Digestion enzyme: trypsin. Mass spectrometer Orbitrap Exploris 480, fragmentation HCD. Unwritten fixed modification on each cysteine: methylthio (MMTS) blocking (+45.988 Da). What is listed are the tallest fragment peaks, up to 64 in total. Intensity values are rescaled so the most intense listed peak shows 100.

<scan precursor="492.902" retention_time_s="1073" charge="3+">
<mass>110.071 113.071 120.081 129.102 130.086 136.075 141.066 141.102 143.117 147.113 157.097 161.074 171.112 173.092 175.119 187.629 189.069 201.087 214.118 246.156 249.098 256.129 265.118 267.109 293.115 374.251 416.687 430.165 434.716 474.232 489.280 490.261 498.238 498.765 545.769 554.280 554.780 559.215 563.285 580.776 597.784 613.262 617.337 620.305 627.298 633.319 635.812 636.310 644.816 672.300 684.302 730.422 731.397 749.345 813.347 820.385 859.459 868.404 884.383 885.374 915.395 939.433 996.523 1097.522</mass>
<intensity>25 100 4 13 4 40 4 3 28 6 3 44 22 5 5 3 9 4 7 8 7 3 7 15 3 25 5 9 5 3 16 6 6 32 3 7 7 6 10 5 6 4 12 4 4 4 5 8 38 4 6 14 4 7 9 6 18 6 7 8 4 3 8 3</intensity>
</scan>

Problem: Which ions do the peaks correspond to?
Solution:
147.113 → y1 +K
374.251 → y3 +AR
187.629 → y3^2+
489.280 → y4 +D
617.337 → y5 +Q
730.422 → y6 +L
859.459 → y7 +E
996.523 → y8 +H
498.765 → y8^2+
563.285 → y9^2+ +E
644.816 → y10^2+ +Y
189.069 → b2 +GM
129.102 → y1-18
130.086 → y1-17
554.280 → y9-18^2+
635.812 → y10-18^2+
636.310 → y10-17^2+
161.074 → a2
249.098 → EH-18 internal
265.118 → YE-28 internal
267.109 → EH internal
293.115 → YE internal
559.215 → YEHE internal
110.071 → imm H
136.075 → imm Y
554.780 → y9-18^2+ iso1

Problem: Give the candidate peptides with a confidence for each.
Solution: GMYEHELQDARK
Estimated confidence: firm, 99%